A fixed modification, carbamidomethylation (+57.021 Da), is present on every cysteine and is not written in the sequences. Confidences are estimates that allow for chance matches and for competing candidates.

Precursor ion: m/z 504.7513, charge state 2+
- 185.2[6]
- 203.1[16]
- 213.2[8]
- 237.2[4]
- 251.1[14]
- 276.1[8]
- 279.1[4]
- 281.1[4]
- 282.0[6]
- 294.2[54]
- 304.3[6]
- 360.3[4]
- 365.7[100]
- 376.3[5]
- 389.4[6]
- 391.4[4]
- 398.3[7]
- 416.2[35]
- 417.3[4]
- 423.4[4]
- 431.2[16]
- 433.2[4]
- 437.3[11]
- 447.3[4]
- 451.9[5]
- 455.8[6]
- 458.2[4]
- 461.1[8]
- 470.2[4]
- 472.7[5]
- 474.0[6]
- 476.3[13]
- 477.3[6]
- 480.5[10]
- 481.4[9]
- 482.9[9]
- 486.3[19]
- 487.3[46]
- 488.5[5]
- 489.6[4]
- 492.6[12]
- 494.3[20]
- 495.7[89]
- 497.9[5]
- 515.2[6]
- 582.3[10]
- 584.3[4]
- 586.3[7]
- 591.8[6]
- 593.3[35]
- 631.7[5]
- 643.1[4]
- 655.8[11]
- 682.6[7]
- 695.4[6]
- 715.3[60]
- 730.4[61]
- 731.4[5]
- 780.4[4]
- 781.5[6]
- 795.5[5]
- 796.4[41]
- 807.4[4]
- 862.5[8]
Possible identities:
1. FMHVAEFK	confident
Modifications: none
Chemical formula: C48H69N11O11S
Intensity explained: 59%
Cleavages seen: 7 of 7
Protein match: UDP-N-acetylglucosamine 1-carboxyvinyltransferase 1 (murA1, Q931H5)
Location: 335-342
Protein's organism: Staphylococcus aureus
Residues the ladder does not order: none
Peak labels: 365.7 y6^2 | 495.7 p-18^2 | 730.4 y6 | 715.3 b6 | 294.2 y2 | 593.3 y5 | 416.2 b3 | 494.3 y4 | 431.2 y7^2 | 251.1 a2 | 476.3 y4-18 | 276.1 y2-18 | 862.5 b7 | 586.3 b5 | 515.2 b4 | 731.4 y6+i | 417.3 b3+i | 279.1 b2 | 423.4 y3

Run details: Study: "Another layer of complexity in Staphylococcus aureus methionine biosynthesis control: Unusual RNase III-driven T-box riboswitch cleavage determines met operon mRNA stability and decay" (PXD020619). Derived from Staphylococcus aureus subsp. aureus str. Newman. Experimental condition: strain: Newman; material: cells; medium: chemically defined medium without methionine; treatment: methionine addition after methionine deprivation; dose: 10 mM methionine; time: 60 min after methionine addition; method: Orbitrap Elite, label-free. Proteins were subjected to digestion with trypsin. MS/MS fragmentation: CID. Fragment masses are of low resolution, good to about 0.5 m/z.